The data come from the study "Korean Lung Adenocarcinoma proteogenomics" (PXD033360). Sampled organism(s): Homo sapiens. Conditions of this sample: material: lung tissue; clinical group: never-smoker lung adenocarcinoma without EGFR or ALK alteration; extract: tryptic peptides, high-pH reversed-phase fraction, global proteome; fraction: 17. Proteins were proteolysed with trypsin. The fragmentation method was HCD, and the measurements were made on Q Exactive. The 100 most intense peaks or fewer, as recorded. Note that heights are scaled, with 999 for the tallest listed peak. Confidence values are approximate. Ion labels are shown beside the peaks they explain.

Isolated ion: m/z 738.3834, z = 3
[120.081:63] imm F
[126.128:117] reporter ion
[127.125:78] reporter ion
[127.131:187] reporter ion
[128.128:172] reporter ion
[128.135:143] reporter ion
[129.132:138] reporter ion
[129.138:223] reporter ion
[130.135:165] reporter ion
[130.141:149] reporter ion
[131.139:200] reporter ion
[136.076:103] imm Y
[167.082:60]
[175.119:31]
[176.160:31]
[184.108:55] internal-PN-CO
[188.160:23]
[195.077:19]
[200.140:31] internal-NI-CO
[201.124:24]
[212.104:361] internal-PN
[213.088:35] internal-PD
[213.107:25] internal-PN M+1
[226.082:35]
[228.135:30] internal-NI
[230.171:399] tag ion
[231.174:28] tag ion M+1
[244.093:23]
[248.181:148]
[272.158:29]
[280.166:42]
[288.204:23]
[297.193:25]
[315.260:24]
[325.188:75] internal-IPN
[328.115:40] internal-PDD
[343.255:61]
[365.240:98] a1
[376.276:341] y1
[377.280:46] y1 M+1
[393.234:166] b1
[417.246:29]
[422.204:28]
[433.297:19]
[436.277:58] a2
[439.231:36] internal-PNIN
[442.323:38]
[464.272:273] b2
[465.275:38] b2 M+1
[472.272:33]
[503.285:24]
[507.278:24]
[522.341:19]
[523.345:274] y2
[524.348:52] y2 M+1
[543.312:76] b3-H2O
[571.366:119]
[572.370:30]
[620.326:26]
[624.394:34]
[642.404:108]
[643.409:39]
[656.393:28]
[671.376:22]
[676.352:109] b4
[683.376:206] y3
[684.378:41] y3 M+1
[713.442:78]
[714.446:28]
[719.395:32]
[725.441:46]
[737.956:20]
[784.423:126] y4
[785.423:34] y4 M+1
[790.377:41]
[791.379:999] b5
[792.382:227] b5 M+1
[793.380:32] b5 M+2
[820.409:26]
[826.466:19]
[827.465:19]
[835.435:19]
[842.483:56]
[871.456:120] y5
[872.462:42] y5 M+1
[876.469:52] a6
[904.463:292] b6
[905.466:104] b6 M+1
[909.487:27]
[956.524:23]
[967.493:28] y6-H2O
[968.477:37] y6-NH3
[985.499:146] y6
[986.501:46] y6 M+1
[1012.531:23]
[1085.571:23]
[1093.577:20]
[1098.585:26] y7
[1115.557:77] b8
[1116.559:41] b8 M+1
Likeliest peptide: [TMT6plex]-YAPDDIPNINSTC[Carbamidomethyl]FK[TMT6plex], 99%
Bond coverage: 12 of 14 | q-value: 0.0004 | Residues whose order the peaks leave open: P3-D4, P7-N8